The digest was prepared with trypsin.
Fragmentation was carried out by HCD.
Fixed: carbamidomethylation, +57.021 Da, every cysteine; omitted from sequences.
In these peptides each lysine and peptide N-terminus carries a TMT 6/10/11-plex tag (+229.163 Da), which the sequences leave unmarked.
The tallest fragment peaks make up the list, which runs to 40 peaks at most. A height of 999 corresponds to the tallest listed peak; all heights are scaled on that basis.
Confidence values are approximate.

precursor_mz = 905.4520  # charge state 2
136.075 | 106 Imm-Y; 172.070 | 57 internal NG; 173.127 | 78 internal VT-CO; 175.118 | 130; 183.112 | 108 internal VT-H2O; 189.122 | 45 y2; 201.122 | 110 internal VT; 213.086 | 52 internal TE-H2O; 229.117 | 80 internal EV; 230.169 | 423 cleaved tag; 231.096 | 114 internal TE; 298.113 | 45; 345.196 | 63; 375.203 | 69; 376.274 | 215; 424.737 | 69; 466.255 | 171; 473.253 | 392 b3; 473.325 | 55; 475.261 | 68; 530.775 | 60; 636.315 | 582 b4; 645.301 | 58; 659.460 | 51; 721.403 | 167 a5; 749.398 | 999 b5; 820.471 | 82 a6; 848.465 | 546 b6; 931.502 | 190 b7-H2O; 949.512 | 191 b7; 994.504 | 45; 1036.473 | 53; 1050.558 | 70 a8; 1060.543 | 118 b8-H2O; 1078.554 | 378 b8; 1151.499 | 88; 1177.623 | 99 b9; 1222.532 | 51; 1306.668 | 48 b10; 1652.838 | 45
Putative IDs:
* GADYLVTEVENGGSLG | secure
Modifications: only the fixed ones
Chemical formula: C75[13C]4H125N18[15N]O29
Theoretical neutral mass: 1808.8995 Da
Precursor error: -5.6 ppm
Measured neutral mass: 1808.889 Da